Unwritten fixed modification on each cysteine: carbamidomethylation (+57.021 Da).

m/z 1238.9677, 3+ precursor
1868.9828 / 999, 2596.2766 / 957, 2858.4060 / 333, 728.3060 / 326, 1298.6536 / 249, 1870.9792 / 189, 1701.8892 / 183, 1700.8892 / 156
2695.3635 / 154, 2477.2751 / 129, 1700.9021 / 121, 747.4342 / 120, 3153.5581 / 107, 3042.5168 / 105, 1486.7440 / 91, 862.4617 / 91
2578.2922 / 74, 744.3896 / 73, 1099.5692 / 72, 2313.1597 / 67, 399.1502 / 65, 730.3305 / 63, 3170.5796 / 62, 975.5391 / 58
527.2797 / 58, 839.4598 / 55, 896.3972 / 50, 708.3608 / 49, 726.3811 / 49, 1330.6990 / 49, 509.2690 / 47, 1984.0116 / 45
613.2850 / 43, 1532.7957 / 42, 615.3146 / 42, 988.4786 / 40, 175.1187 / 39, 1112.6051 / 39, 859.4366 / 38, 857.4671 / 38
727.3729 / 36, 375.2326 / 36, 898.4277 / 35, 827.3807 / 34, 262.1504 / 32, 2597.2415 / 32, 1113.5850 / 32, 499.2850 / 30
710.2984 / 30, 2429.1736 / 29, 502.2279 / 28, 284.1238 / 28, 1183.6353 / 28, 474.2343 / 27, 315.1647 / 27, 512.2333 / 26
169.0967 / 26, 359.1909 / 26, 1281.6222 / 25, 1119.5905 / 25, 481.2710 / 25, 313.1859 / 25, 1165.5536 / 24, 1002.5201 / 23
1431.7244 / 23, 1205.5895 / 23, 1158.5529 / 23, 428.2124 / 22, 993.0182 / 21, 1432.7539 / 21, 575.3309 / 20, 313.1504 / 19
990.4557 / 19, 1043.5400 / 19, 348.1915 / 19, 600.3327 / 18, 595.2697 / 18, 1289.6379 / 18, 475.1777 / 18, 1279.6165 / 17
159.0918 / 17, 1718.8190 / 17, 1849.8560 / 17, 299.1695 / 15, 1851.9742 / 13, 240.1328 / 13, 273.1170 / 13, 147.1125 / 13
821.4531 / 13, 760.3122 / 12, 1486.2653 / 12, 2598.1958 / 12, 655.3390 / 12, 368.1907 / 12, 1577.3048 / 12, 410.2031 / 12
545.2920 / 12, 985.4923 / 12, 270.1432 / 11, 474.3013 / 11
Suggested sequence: GSITSVQAIYVPADDLTDPAPATTFAHLDATTVLSR - 0.99
Elemental formula: C164H260N42O56; Share of listed intensity explained: 68%; Backbone bonds with an ion: 23 of 35; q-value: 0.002; Protein match: ATP synthase subunit beta, mitochondrial (atp-2, P46561)
Fragment annotation:
* 169.0967 = int. PA
* 175.1187 = y1
* 240.1328 = b3-H2O
* 262.1504 = y2
* 270.1432 = int. PAT
* 284.1238 = int. PAD
* 299.1695 = int. VQA
* 313.1859 = int. QAI
* 315.1647 = int. SVQ
* 348.1915 = int. AIY
* 359.1909 = b4
* 375.2326 = y3
* 399.1502 = int. PADD
* 428.2124 = b5-H2O
* 474.3013 = y4
* 512.2333 = int. PADDL
* 527.2797 = b6-H2O
* 545.2920 = b6
* 655.3390 = b7-H2O
* 726.3811 = b8-H2O
* 744.3896 = b8
* 747.4342 = y7
* 839.4598 = b9-H2O
* 857.4671 = b9
* 862.4617 = y8
* 975.5391 = y9
* 1002.5201 = b10-H2O
* 1099.5692 = y21(2+)
* 1112.6051 = y10
* 1119.5905 = b11
* 1183.6353 = y11
* 1205.5895 = y23-H2O(2+)
* 1289.6379 = y25-H2O(2+)
* 1298.6536 = y25(2+)
* 1330.6990 = y12
* 1486.2653 = y28(2+)
* 1532.7957 = y14
* 1577.3048 = y30-NH3(2+)
* 1700.9021 = y16
* 1851.9742 = y18-NH3
* 1868.9828 = y18
* 1984.0116 = y19
* 2313.1597 = y22
* 2578.2922 = y25-H2O
* 2596.2766 = y25
* 2695.3635 = y26
* 2858.4060 = y27
* 3042.5168 = y29
* 3153.5581 = y30-NH3
* 3170.5796 = y30

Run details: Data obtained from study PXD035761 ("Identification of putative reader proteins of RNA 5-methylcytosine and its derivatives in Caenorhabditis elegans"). Species of origin: Caenorhabditis elegans. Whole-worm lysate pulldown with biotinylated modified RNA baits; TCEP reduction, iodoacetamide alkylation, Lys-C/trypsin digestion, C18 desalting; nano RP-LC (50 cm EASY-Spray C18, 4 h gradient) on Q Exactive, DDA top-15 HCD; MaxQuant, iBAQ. Sample conditions: material: whole worm lysate, RNA bait pulldown; time: gravid adult; medium: NGM plates with E. coli HB101. The proteins underwent trypsin digestion. Instrument: Q Exactive. Note that fragments of known charge are reported as if singly charged.